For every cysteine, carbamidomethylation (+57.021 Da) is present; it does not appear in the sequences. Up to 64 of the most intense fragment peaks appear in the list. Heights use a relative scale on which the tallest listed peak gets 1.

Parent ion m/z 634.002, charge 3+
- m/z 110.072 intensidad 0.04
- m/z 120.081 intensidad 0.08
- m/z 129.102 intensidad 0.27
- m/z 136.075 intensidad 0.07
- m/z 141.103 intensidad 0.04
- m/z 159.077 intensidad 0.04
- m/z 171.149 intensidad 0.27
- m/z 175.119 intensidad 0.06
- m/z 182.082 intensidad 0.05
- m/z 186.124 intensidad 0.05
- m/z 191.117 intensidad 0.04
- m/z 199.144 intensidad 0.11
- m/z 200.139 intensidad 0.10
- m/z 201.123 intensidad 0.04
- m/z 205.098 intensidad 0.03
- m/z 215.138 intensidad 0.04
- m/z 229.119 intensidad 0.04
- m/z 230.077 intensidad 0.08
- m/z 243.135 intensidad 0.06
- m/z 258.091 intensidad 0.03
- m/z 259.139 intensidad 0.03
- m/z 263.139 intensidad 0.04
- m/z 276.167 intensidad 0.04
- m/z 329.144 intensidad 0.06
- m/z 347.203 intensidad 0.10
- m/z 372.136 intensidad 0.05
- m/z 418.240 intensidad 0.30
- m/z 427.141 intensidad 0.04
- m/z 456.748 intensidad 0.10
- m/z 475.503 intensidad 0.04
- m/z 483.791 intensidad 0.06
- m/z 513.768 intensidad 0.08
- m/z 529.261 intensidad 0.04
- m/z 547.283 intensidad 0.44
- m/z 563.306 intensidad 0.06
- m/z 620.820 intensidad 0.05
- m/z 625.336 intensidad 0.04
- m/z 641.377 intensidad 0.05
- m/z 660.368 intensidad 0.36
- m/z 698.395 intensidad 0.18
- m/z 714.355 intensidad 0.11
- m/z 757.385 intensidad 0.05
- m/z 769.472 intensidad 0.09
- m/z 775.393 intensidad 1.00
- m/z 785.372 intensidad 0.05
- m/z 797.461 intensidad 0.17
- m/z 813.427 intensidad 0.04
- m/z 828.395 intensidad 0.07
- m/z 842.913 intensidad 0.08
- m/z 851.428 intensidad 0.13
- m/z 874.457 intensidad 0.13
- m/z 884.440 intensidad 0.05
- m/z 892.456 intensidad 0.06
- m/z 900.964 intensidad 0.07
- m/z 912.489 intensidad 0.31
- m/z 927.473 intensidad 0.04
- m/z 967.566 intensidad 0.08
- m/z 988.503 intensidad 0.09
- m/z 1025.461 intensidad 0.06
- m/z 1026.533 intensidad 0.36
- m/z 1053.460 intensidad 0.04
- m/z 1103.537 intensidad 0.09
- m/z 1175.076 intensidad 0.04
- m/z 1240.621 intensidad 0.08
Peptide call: VVGRAGTGVDNVDLEAATR, confident
Formula: C78H134N26O29 | Theoretical neutral mass: 1898.9810 Da | Explained intensity: 76% | Backbone bonds with an ion: 14 of 18 | Measured neutral mass: 1898.984 Da | Stretches of unproven order: G3-T7
Matched peaks: 159.077 [internal GT]; 171.149 [a(2)]; 175.119 [y(1)]; 199.144 [b(2)]; 201.123 [internal DL-28]; 215.138 [internal LE-28]; 229.119 [internal DL]; 230.077 [internal DN]; 243.135 [internal LE]; 259.139 [y(2)-17]; 276.167 [y(2)]; 329.144 [internal VDN]; 347.203 [y(3)]; 418.240 [y(4)]; 456.748 [b(10)^2]; 513.768 [b(11)^2]; 547.283 [y(5)]; 563.306 [b(12)^2]; 620.820 [b(13)^2]; 641.377 [b(7)]; 660.368 [y(6)]; 698.395 [b(8)]; 757.385 [y(7)-18]; 769.472 [a(9)]; 775.393 [y(7)]; 797.461 [b(9)]; 842.913 [y(17)-17^2]; 851.428 [y(17)^2]; 874.457 [y(8)]; 892.456 [y(18)-17^2]; 900.964 [y(18)^2]; 912.489 [b(10)]; 988.503 [y(9)]; 1026.533 [b(11)]; 1103.537 [y(10)]; 1240.621 [b(13)]

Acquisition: The sample is from Homo sapiens. Ions fragmented via HCD.